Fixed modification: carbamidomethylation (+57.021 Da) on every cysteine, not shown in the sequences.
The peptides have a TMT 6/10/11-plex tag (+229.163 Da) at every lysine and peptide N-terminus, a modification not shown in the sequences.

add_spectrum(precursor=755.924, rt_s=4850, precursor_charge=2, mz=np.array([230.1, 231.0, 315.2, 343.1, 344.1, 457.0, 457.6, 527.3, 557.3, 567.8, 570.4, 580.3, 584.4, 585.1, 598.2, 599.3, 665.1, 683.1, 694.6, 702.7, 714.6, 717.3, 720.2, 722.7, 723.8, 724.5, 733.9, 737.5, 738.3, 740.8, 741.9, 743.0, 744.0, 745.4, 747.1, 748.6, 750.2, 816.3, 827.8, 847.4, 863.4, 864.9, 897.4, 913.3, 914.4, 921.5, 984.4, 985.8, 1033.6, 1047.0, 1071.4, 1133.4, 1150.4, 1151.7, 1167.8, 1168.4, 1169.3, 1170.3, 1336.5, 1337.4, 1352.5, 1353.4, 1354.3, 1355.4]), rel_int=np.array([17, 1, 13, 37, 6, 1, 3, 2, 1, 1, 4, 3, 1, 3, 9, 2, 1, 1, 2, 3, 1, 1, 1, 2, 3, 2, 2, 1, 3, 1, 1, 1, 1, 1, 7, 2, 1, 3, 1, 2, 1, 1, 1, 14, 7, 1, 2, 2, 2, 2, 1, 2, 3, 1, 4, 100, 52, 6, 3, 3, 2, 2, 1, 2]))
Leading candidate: IPSAPPAGLSSER, probability 0.99
Mods: only the fixed ones
Elemental formula: C63[13C]4H112N17[15N]O21
Theoretical neutral mass: 1509.8354 Da
Bonds covered: 4 of 12
Observed mass: 1509.833 Da
Residues the ladder does not order: P2-A4, P6-E12
Annotation: 816.3 [y8], 913.3 [y9 +P], 457.6 [y9++], 1168.4 [y12 +PSA], 343.1 [b1 +I], 598.2 [b4 +PSA], 1336.5 [b12], 1150.4 [y12-H2O], 580.3 [b4-H2O], 315.2 [a1], 599.3 [b4 isotope], 914.4 [y9 isotope], 1169.3 [y12 isotope], 1337.4 [b12 isotope]

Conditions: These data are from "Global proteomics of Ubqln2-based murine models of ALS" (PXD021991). Species listed for the study: Homo sapiens and Mus musculus. The sample: material: hippocampus; tmt channels: Ubqln2 knockout and wild type littermates mixed; method: TMT10-plex SPS-MS3, Orbitrap Fusion; fraction: 7. Proteolysis: trypsin. Which fragmentation method? CID. Fragment masses are of low resolution, good to about 0.5 m/z.